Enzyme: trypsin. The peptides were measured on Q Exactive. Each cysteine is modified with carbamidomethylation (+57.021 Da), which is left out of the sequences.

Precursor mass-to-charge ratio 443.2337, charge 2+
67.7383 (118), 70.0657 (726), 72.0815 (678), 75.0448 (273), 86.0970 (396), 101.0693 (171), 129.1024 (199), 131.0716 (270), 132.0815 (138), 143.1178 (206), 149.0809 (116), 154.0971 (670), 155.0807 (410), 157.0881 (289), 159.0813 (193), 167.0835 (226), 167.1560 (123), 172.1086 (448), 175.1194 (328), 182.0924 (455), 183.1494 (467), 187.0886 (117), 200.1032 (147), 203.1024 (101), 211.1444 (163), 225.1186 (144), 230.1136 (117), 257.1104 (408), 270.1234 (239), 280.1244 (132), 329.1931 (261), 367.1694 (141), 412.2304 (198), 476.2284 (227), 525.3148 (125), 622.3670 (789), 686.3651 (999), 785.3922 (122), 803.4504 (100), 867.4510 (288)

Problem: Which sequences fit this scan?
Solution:
- QAPIM(ox)GPR (prob. 0.99)

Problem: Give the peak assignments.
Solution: 175.1194 y1 +R; 329.1931 y3 +GP; 476.2284 y4 +M(ox); 686.3651 y6 +PI; 200.1032 b2 +QA; 412.2304 y4-64; 525.3148 y5-64; 622.3670 y6-64; 182.0924 b2-18; 101.0693 a1; 172.1086 a2; 70.0657 immonium P; 86.0970 immonium L/I